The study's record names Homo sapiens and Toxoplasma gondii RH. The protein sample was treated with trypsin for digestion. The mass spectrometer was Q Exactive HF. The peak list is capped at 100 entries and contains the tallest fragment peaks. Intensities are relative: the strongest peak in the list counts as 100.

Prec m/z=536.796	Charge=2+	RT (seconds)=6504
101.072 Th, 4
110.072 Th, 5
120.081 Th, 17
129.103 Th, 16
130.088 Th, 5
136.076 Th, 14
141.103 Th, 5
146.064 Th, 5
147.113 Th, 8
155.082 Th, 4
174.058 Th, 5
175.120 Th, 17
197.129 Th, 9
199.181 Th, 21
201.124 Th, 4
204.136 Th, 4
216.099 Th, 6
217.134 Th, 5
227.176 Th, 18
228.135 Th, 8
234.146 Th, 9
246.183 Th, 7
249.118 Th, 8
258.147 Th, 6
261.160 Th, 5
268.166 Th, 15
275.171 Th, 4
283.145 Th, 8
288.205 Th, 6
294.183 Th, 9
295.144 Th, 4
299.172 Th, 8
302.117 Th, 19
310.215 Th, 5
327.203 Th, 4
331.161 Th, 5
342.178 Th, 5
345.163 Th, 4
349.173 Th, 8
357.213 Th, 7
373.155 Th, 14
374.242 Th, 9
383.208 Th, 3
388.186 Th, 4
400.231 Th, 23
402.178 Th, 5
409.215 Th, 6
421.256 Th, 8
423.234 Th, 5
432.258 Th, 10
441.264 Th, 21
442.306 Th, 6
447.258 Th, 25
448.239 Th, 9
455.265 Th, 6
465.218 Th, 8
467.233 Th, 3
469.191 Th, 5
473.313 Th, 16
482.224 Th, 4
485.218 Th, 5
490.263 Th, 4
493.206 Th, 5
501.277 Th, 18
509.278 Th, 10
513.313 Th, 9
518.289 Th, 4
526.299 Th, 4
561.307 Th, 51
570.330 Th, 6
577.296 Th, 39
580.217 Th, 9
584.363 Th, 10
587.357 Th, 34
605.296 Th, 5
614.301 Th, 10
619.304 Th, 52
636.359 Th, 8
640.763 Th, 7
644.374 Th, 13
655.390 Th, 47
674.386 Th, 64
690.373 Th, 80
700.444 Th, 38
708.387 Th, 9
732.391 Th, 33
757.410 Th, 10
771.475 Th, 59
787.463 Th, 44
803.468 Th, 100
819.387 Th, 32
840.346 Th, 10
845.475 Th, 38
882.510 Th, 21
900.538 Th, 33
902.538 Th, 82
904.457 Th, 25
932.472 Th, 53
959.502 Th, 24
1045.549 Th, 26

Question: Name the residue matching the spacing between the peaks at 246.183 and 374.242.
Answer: For a gap of 128.059, the match is glutamine (Q), with residue mass 128.059.

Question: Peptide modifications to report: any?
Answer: Yes. To be listed: acetylation on the N-terminus.

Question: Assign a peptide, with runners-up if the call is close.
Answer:
  [+42.0106]-MQALNVQVK (secure)

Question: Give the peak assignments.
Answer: 147.113: y1; 246.183: y2; 374.242: y3; 473.313: y4; 587.357: y5; 294.183: y5²⁺; 700.444: y6; 771.475: y7; 174.058: b1; 302.117: b2; 373.155: b3; 129.103: y1-H2O; 130.088: y1-NH3; 357.213: y3-NH3; 570.330: y5-NH3; 882.510: y8-NH3; 146.064: a1; 345.163: a3; 101.072: imm. Q